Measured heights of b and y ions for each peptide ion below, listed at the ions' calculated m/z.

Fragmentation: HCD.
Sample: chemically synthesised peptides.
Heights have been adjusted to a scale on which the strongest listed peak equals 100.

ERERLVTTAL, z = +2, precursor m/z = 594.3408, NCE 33
132.102	23	y1
203.139	31	y2
286.151	19	b2
304.187	5	y3
342.693	8	b5^2+
392.227	7	b6^2+
405.234	4	y4
415.194	11	b3
442.751	7	b7^2+
493.275	25	b8^2+
528.793	66	b9^2+
529.819	100	y9^2+
773.488	13	y7
902.531	18	y8

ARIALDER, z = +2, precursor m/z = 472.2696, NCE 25
175.119	7	y1
228.146	2	b2
304.162	97	y2
603.310	2	y5
640.378	100	b6
716.394	5	y6
769.420	6	b7

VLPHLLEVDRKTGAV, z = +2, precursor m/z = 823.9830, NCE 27
213.160	2	b2
447.271	4	b4
560.355	4	b5
631.389	5	y6
650.890	2	b11^2+
669.380	5	y12^2+
673.440	2	b6
701.414	5	b12^2+
717.907	100	y13^2+
746.416	3	y7
765.444	3	b14^2+
774.449	8	y14^2+
802.482	3	b7
845.484	3	y8
974.527	7	y9
1016.578	3	b9
1087.611	11	y10
1200.695	5	y11
1337.754	3	y12
1434.806	3	y13

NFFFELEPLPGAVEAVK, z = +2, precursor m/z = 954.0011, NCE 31
147.113	9	y1
262.119	27	b2
317.218	2	y3
409.187	48	b3
446.261	10	y4
545.329	5	y5
556.255	6	b4
685.298	5	b5
770.441	65	y8
798.382	3	b6
883.525	3	y9
927.425	2	b7
980.578	100	y10
1109.620	23	y11
1222.704	20	y12
1351.747	13	y13
1498.815	11	y14

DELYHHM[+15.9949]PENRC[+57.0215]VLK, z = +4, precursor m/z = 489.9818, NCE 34
147.113	82	y1
245.077	100	b2
260.197	21	y2
339.183	2	y8^3+
358.161	11	b3
359.265	2	y3
395.224	30	y6^2+
398.175	4	b6^2+
433.881	13	y10^3+
459.745	2	y7^2+
471.692	2	b7^2+
479.568	71	y11^3+
508.271	45	y8^2+
519.296	3	y4
521.224	4	b4
533.554	4	b12^3+
533.922	45	y12^3+
571.617	32	y13^3+
581.789	17	y9^2+
614.631	3	y14^3+
650.318	47	y10^2+
718.848	17	y11^2+
789.440	5	y6
795.342	3	b6
800.380	5	y12^2+
1015.535	16	y8
1162.571	1	y9

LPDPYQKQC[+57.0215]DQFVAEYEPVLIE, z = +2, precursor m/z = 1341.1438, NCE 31
148.060	3	y1
211.144	3	b2
261.145	7	y2
326.171	19	b3
374.229	14	y3
423.224	2	b4
570.350	100	y5
586.287	8	b5
687.311	2	b11^2+
699.392	8	y6
714.346	17	b6
760.846	7	b12^2+
810.380	11	b13^2+
842.441	11	b7
845.898	9	b14^2+
910.420	20	b15^2+
970.499	6	b8
991.951	11	b16^2+
1056.473	23	b17^2+
1104.999	8	b18^2+
1130.530	4	b9
1211.075	3	b20^2+
1245.557	12	b10
1373.615	7	b11
1520.684	10	b12
1619.752	13	b13
1690.789	6	b14
1819.832	4	b15
1982.895	2	b16